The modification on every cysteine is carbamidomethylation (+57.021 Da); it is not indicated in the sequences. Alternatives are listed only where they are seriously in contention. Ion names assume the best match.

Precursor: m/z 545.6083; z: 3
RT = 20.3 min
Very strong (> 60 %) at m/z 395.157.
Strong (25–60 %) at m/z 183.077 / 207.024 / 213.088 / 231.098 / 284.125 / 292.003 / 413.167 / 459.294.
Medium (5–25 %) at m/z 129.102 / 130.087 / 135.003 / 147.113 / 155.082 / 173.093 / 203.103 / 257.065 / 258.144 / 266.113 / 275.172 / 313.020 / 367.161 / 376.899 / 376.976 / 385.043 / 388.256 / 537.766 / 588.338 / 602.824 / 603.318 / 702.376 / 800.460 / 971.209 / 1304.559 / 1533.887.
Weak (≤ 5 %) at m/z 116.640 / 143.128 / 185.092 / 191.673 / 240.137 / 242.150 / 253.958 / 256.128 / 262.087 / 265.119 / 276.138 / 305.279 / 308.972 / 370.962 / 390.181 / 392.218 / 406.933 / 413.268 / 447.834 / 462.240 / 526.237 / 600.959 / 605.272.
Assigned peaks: y1-H2O at 129.102, y1-NH3 at 130.087, y1 at 147.113, a2 at 173.093, b2-H2O at 183.077, int. TE-CO at 203.103, int. TE-H2O at 213.088, int. TE at 231.098, int. LQ at 242.150, y2-NH3 at 258.144, int. NM(ox) at 262.087, y2 at 275.172, int. M(ox)K at 276.138, b3-H2O at 284.125, y3 at 388.256, int. NM(ox)K at 390.181, b4-H2O at 413.167, y4 at 459.294, y9-NH3²⁺ at 537.766, y5 at 588.338, y10²⁺ at 602.824, y6 at 702.376
Candidate: EATEINM(ox)KNEALQK [99%]
Molecular formula: C67H115N19O26S | Mass error: +3.0 ppm | Matched intensity: 56% | Source protein: Leucine-rich repeat-containing protein 49 (LRRC49, Q8IUZ0) | Neutral mass: 1633.803 Da | Order not fixed by the main ion series: E1-E4, I5-K8

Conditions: Source species: Homo sapiens. Enzyme used for proteolysis: trypsin. Fragmentation technique: HCD.